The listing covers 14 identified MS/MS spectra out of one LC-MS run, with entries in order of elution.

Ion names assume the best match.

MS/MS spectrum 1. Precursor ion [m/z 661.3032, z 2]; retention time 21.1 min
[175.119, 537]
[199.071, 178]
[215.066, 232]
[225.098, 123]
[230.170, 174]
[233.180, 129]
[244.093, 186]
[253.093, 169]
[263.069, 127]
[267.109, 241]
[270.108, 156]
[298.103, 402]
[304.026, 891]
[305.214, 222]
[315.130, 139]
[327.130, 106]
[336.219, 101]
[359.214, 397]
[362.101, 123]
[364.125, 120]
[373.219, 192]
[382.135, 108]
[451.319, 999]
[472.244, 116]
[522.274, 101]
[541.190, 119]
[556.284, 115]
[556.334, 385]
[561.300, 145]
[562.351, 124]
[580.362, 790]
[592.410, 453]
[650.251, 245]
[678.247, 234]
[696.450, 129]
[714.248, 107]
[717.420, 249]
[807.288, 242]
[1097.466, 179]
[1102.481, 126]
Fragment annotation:
m/z 451.319: y1
m/z 580.362: y2
m/z 717.420: y3
m/z 215.066: b2
m/z 362.101: b3
m/z 562.351: y2-H2O
m/z 472.244: y5-NH3^2
m/z 298.103: b3-CH4SO
m/z 541.190: b5-CH4SO
m/z 678.247: b6-CH4SO
m/z 807.288: b7-CH4SO
m/z 364.125: int(DHE-H2O)
m/z 382.135: int(DHE)
m/z 305.214: cleaved tag
Proposed peptide: (ac)-GDM(ox)QDHEK(tmtpro) 0.99
Protein's organism: Rattus norvegicus; Measured neutral mass: 1320.592 Da

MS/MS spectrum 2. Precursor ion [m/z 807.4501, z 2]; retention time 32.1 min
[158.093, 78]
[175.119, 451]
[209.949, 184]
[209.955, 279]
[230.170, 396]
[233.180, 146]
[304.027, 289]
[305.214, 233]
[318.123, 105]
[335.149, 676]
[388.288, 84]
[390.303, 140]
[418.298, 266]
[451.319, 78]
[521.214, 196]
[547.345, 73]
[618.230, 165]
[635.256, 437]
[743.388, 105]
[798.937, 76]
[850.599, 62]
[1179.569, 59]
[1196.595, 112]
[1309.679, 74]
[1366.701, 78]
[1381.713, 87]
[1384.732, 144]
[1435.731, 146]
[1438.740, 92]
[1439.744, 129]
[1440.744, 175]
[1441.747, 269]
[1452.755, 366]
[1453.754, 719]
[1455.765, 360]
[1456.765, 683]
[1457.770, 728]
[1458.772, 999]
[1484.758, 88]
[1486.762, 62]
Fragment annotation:
m/z 175.119: y1
m/z 335.149: y2
m/z 521.214: y4
m/z 635.256: y5
m/z 1196.595: y7
m/z 418.298: b1
m/z 850.599: b2
m/z 547.345: b4^2
m/z 158.093: y1-NH3
m/z 318.123: y2-NH3
m/z 618.230: y5-NH3
m/z 1179.569: y7-NH3
m/z 390.303: a1
m/z 798.937: parent-NH3^2
m/z 305.214: cleaved tag
Proposed peptide: (tmtpro)-IK(tmtpro)ENGEC(cam)R 0.99
Measured neutral mass: 1612.886 Da

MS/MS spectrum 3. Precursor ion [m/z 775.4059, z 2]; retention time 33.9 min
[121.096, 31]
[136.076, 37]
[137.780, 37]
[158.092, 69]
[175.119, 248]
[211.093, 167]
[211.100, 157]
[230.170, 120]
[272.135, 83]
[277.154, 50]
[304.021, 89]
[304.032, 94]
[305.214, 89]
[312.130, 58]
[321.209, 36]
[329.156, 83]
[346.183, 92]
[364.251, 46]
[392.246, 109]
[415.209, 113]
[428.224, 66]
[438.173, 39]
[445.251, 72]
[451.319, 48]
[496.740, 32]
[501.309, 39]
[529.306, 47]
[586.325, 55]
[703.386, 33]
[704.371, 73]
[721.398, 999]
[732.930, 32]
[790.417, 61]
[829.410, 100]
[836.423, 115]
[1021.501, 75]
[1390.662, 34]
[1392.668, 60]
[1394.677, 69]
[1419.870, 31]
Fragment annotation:
m/z 175.119: y1
m/z 346.183: y3
m/z 445.251: y4
m/z 721.398: y6
m/z 836.423: y7
m/z 1021.501: y9
m/z 392.246: b1
m/z 529.306: b2
m/z 586.325: b3
m/z 829.410: b5
m/z 415.209: b5^2
m/z 496.740: b6^2
m/z 158.092: y1-NH3
m/z 272.135: y2-NH3
m/z 329.156: y3-NH3
m/z 428.224: y4-NH3
m/z 704.371: y6-NH3
m/z 364.251: a1
m/z 501.309: a2
m/z 277.154: int(YL)
m/z 438.173: int(HGQD)
m/z 136.076: immonium Y
m/z 305.214: cleaved tag
Proposed peptide: (tmtpro)-SHGQDYLVGNR 0.99
Measured neutral mass: 1548.797 Da

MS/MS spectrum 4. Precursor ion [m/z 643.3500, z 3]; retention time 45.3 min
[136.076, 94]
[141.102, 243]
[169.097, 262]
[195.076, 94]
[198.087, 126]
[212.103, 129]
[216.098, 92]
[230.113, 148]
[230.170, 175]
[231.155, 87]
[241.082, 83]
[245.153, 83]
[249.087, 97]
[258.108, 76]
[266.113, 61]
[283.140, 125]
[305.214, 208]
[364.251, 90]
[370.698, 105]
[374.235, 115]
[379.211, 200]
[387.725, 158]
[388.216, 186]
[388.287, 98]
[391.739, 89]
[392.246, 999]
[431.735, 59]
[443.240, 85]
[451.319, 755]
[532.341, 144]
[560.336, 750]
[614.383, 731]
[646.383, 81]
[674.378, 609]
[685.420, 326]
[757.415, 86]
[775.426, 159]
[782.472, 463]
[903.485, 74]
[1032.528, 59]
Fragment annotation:
m/z 451.319: y1
m/z 614.383: y2
m/z 685.420: y3
m/z 782.472: y4
m/z 391.739: y4^2
m/z 392.246: b1
m/z 560.336: b3
m/z 674.378: b4
m/z 775.426: b5
m/z 903.485: b6
m/z 1032.528: b7
m/z 757.415: b5-H2O
m/z 364.251: a1
m/z 532.341: a3
m/z 646.383: a4
m/z 141.102: int(PA-CO)
m/z 169.097: int(PA)
m/z 198.087: int(NT-H2O)
m/z 212.103: int(NP)
m/z 216.098: int(NT)
m/z 230.113: int(TQ)
m/z 258.108: int(QE)
m/z 283.140: int(PAN)
m/z 136.076: immonium Y
m/z 305.214: cleaved tag
Proposed peptide: (tmtpro)-SPANTQENPAYK(tmtpro) 0.99
Protein's organism: Rattus norvegicus; Measured neutral mass: 1927.028 Da

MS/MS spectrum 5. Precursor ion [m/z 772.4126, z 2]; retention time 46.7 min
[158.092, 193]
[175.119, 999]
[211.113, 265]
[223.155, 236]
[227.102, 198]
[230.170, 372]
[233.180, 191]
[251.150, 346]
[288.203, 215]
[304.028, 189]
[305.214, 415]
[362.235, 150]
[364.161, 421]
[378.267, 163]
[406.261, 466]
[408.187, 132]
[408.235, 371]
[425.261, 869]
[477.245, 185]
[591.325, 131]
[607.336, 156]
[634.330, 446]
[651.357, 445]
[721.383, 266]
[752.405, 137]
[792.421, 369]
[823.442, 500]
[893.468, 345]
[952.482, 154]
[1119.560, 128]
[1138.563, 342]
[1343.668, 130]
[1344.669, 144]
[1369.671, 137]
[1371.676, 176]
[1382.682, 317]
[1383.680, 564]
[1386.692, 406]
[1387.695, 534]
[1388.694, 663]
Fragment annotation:
m/z 175.119: y1
m/z 288.203: y2
m/z 425.261: y3
m/z 651.357: y5
m/z 752.405: y6
m/z 823.442: y7
m/z 952.482: y8
m/z 1138.563: y9
m/z 406.261: b1
m/z 721.383: b3
m/z 792.421: b4
m/z 893.468: b5
m/z 1119.560: b7
m/z 158.092: y1-NH3
m/z 408.235: y3-NH3
m/z 634.330: y5-NH3
m/z 378.267: a1
m/z 223.155: int(HI-CO)
m/z 227.102: int(PE)
m/z 251.150: int(HI)
m/z 364.161: int(PEH)
m/z 477.245: int(PEHI)
m/z 305.214: cleaved tag
Proposed peptide: (tmtpro)-TWEATPEHIR 0.99
Measured neutral mass: 1542.811 Da

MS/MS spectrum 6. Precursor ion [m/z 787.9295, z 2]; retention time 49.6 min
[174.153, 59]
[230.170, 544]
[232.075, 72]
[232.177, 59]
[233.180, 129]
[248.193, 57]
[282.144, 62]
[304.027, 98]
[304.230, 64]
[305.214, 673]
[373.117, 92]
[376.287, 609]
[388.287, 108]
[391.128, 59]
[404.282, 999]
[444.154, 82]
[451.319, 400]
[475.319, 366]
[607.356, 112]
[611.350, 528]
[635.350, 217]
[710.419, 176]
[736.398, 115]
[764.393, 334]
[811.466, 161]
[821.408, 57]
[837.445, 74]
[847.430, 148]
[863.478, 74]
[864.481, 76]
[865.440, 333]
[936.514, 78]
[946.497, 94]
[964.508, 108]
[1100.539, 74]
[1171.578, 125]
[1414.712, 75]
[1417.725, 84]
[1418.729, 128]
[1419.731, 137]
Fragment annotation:
m/z 451.319: y1
m/z 611.350: y2
m/z 710.419: y3
m/z 811.466: y4
m/z 1100.539: y6
m/z 1171.578: y7
m/z 404.282: b1
m/z 475.319: b2
m/z 635.350: b3
m/z 764.393: b4
m/z 865.440: b5
m/z 964.508: b6
m/z 847.430: b5-H2O
m/z 946.497: b6-H2O
m/z 376.287: a1
m/z 607.356: a3
m/z 736.398: a4
m/z 837.445: a5
m/z 936.514: a6
m/z 232.075: int(AC(cam))
m/z 373.117: int(C(cam)ET-H2O)
m/z 391.128: int(C(cam)ET)
m/z 305.214: cleaved tag
Proposed peptide: (tmtpro)-VAC(cam)ETVC(cam)K(tmtpro) 0.99
Protein's organism: Rattus norvegicus; Measured neutral mass: 1573.844 Da

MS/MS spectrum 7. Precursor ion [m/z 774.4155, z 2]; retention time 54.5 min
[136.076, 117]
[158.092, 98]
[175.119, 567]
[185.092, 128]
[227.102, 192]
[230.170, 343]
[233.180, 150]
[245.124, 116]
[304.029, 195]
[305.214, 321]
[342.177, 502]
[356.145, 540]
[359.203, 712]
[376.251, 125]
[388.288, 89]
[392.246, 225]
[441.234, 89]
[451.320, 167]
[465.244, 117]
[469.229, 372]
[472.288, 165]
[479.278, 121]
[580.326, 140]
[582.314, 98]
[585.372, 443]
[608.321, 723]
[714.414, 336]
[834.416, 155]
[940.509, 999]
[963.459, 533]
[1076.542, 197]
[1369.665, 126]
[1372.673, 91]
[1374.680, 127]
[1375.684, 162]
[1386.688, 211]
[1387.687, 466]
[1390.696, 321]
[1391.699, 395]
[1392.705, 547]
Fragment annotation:
m/z 175.119: y1
m/z 359.203: y3
m/z 472.288: y4
m/z 585.372: y5
m/z 714.414: y6
m/z 940.509: y8
m/z 392.246: b1
m/z 479.278: b2
m/z 608.321: b3
m/z 834.416: b5
m/z 963.459: b6
m/z 1076.542: b7
m/z 158.092: y1-NH3
m/z 245.124: y2-NH3
m/z 342.177: y3-NH3
m/z 580.326: a3
m/z 185.092: int(PS)
m/z 227.102: int(EP)
m/z 356.145: int(EPE)
m/z 469.229: int(PEEI)
m/z 582.314: int(PEEII)
m/z 305.214: cleaved tag
Proposed peptide: (tmtpro)-SSEPEEIIPSR 0.99
Protein's organism: Rattus norvegicus; Measured neutral mass: 1546.816 Da

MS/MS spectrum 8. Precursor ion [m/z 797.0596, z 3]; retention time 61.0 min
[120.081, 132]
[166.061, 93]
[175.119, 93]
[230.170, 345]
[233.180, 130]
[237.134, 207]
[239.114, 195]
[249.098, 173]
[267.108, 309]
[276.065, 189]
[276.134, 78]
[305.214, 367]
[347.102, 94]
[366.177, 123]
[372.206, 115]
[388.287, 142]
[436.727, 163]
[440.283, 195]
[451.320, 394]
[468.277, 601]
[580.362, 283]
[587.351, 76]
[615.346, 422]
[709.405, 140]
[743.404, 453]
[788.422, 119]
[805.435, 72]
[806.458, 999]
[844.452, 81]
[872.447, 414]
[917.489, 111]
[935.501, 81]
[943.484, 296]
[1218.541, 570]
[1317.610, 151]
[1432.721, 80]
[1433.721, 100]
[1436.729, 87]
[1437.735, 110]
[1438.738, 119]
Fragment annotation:
m/z 451.320: y1
m/z 580.362: y2
m/z 709.405: y3
m/z 806.458: y4
m/z 935.501: y5
m/z 468.277: b1
m/z 615.346: b2
m/z 743.404: b3
m/z 872.447: b4
m/z 943.484: b5
m/z 1218.541: b7
m/z 1317.610: b8
m/z 917.489: y5-H2O
m/z 440.283: a1
m/z 587.351: a2
m/z 844.452: a4
m/z 237.134: int(VH)
m/z 239.114: int(HE-CO)
m/z 249.098: int(HE-H2O)
m/z 267.108: int(HE)
m/z 276.065: int(C(cam)D)
m/z 276.134: int(FQ)
m/z 347.102: int(AC(cam)D)
m/z 366.177: int(VHE)
m/z 120.081: immonium F
m/z 305.214: cleaved tag
Proposed peptide: (tmtpro)-YFQEAC(cam)DVHEPEEK(tmtpro) 0.99
Protein's organism: Rattus norvegicus; Measured neutral mass: 2388.157 Da

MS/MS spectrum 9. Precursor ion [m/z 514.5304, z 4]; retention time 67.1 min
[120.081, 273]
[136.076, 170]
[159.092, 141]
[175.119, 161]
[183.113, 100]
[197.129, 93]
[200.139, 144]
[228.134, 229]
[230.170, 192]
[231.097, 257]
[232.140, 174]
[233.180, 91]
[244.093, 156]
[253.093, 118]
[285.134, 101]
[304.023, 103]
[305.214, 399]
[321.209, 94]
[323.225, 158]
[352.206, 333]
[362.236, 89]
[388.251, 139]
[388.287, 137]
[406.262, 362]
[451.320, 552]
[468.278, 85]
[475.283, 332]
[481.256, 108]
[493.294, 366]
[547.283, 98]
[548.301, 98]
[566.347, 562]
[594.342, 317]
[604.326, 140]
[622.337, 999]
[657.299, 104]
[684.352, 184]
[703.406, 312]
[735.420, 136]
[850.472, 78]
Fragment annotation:
m/z 451.320: y1
m/z 566.347: y2
m/z 703.406: y3
m/z 352.206: y3^2
m/z 850.472: y4
m/z 547.283: y6^2
m/z 406.262: b1
m/z 493.294: b2
m/z 622.337: b3
m/z 735.420: b4
m/z 481.256: y5-NH3^2
m/z 475.283: b2-H2O
m/z 604.326: b3-H2O
m/z 594.342: a3
m/z 200.139: int(LN-CO)
m/z 228.134: int(LN)
m/z 244.093: int(DQ)
m/z 253.093: int(HD)
m/z 285.134: int(FH)
m/z 120.081: immonium F
m/z 305.214: cleaved tag
Proposed peptide: (tmtpro)-TSELNLDQFHDK(tmtpro) 0.99
Protein's organism: Rattus norvegicus; Measured neutral mass: 2054.092 Da

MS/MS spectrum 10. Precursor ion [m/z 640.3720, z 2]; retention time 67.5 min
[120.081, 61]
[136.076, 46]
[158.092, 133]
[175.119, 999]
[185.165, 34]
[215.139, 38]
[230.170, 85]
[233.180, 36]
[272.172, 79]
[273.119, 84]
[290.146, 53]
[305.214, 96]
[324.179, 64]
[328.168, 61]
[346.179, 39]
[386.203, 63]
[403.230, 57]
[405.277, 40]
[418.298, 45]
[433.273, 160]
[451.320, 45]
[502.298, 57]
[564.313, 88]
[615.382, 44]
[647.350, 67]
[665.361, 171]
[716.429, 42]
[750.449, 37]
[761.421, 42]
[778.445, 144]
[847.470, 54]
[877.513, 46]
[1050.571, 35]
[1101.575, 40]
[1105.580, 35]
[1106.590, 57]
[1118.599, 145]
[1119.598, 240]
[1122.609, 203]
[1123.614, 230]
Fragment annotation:
m/z 175.119: y1
m/z 290.146: y2
m/z 403.230: y3
m/z 502.298: y4
m/z 615.382: y5
m/z 716.429: y6
m/z 847.470: y7
m/z 433.273: b1
m/z 564.313: b2
m/z 665.361: b3
m/z 778.445: b4
m/z 877.513: b5
m/z 158.092: y1-NH3
m/z 273.119: y2-NH3
m/z 386.203: y3-NH3
m/z 647.350: b3-H2O
m/z 761.421: b4-NH3
m/z 405.277: a1
m/z 750.449: a4
m/z 215.139: int(TL)
m/z 328.168: int(MTL-H2O)
m/z 346.179: int(MTL)
m/z 305.214: cleaved tag
Proposed peptide: (tmtpro)-QMTLVLDR 0.99
Protein's organism: Rattus norvegicus; Measured neutral mass: 1278.729 Da

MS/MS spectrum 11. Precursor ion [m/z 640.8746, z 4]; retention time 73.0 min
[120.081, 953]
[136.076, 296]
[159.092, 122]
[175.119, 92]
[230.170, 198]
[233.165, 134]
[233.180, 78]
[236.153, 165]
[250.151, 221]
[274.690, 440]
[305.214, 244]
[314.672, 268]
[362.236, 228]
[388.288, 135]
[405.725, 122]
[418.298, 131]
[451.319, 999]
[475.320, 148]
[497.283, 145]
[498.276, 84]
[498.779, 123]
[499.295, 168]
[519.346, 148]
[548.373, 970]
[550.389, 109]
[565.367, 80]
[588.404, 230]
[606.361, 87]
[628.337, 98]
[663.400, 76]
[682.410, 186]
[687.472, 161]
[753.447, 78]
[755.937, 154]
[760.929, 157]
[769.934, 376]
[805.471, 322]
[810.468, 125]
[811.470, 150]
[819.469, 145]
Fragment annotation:
m/z 451.319: y1
m/z 548.373: y2
m/z 274.690: y2^2
m/z 663.400: y3
m/z 362.236: b1
m/z 499.295: b2
m/z 250.151: b2^2
m/z 628.337: b3
m/z 314.672: b3^2
m/z 769.934: b12^2
m/z 819.469: b13^2
m/z 405.725: b5-H2O^2
m/z 810.468: b13-H2O^2
m/z 120.081: immonium F
m/z 305.214: cleaved tag
Proposed peptide: (tmtpro)-GHEVTVLRPSASVFLDPK(tmtpro) 0.98
Protein's organism: Rattus norvegicus; Measured neutral mass: 2559.469 Da

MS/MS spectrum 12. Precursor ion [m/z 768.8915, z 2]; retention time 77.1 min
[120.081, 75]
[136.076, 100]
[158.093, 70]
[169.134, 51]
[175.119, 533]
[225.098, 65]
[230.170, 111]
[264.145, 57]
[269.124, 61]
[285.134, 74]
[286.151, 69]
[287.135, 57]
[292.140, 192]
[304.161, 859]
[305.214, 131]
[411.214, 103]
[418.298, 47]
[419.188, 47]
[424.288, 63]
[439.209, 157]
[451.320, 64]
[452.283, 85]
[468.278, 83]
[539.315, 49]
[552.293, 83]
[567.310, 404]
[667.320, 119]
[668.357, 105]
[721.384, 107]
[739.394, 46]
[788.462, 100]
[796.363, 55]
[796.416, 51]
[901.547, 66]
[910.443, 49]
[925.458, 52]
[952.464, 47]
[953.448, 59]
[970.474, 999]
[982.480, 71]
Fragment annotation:
m/z 175.119: y1
m/z 304.161: y2
m/z 419.188: y3
m/z 970.474: y8
m/z 452.283: b1
m/z 567.310: b2
m/z 721.384: b4
m/z 158.093: y1-NH3
m/z 286.151: y2-H2O
m/z 287.135: y2-NH3
m/z 952.464: y8-H2O
m/z 953.448: y8-NH3
m/z 424.288: a1
m/z 539.315: a2
m/z 285.134: int(HF)
m/z 292.140: int(PGH)
m/z 439.209: int(PGHF)
m/z 552.293: int(PGHFL)
m/z 667.320: int(PGHFLD)
m/z 120.081: immonium F
m/z 305.214: cleaved tag
Proposed peptide: (tmtpro)-FDPGHFLDER 0.99
Protein's organism: Rattus norvegicus; Measured neutral mass: 1535.768 Da
Likely interfering peptide: (tmtpro)-YAEAGEGPVSHLATTVLQR/3 at m/z 768.42, with b3 668.357, b4 739.394, y7 788.462, b5 796.416, y8 901.547, b6 925.458, b7 982.480

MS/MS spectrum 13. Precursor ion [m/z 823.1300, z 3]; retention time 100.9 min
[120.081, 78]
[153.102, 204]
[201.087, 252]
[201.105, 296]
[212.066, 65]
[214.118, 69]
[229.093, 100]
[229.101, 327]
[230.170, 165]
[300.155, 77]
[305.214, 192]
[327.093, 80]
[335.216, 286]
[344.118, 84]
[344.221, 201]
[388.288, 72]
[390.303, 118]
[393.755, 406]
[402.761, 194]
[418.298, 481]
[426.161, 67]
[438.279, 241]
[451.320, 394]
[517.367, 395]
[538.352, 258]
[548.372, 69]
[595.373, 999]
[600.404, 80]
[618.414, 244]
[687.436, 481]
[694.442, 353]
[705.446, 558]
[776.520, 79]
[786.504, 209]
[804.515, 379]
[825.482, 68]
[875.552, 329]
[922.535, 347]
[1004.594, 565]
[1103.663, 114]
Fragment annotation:
m/z 451.320: y1
m/z 538.352: y2
m/z 595.373: y3
m/z 694.442: y4
m/z 825.482: y5
m/z 922.535: y6
m/z 418.298: b1
m/z 517.367: b2
m/z 618.414: b3
m/z 705.446: b4
m/z 804.515: b5
m/z 875.552: b6
m/z 1004.594: b7
m/z 1103.663: b8
m/z 600.404: b3-H2O
m/z 687.436: b4-H2O
m/z 786.504: b5-H2O
m/z 390.303: a1
m/z 776.520: a5
m/z 201.087: int(AE)
m/z 201.105: int(PM-CO)
m/z 214.118: int(VN)
m/z 229.093: int(NN)
m/z 229.101: int(PM)
m/z 300.155: int(VAE)
m/z 344.118: int(NND)
m/z 305.214: cleaved tag
Proposed peptide: (tmtpro)-LVTSVAEVVNNDPMVGSK(tmtpro) 0.99
Protein's organism: Rattus norvegicus; Measured neutral mass: 2466.368 Da

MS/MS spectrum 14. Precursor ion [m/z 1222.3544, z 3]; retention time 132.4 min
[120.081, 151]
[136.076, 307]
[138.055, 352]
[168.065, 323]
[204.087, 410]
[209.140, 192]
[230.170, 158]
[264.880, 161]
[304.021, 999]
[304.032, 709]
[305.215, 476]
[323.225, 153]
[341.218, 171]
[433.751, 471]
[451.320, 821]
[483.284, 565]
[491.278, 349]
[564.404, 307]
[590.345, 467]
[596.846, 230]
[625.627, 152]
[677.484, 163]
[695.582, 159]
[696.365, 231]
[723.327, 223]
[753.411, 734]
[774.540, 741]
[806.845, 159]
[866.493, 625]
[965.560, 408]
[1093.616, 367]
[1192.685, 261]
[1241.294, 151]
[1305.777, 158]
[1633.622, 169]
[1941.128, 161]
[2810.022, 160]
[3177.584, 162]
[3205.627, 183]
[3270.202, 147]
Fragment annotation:
m/z 451.320: y1
m/z 564.404: y2
m/z 677.484: y3
m/z 774.540: y4
m/z 491.278: b2
m/z 590.345: b3
m/z 753.411: b4
m/z 866.493: b5
m/z 965.560: b6
m/z 1093.616: b7
m/z 1192.685: b8
m/z 1305.777: b9
m/z 341.218: int(LVQ)
m/z 120.081: immonium F
m/z 136.076: immonium Y
m/z 305.215: cleaved tag
Proposed peptide: (tmtpro)-ADVYLVQVLYHVEELDPSALANFPLLK(tmtpro) 0.90
Protein's organism: Rattus norvegicus; Measured neutral mass: 3664.041 Da

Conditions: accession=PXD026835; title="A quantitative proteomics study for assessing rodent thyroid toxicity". Sampled organism(s): Rattus norvegicus. Male Wistar rats were fed the direct thyroid toxicant propylthiouracil or the indirect toxicant phenytoin at two doses for 2 or 4 weeks, or 4 weeks plus 2 weeks recovery, with vehicle-diet controls, to study thyroid toxicity by multi-omics. Liver and thyroid proteomes were measured in TMTpro 16-plex mixes, each combining treatment groups, controls and a pooled reference. The runs here are the two fractions of one liver TMT mix. Tissue lysed in RIPA buffer with inhibitors; SP3 digestion with trypsin; TMTpro 16-plex labelling; two fractions; nano-LC (UltiMate 3000, NanoMate ESI) on Q Exactive HF, top-15 data-dependent acquisition. Experimental condition: strain: Wistar (RjHan:WI), male; material: liver; fraction: 2. The digesting enzyme was trypsin. The mass spectrometer used was Q Exactive HF, with HCD as the fragmentation method.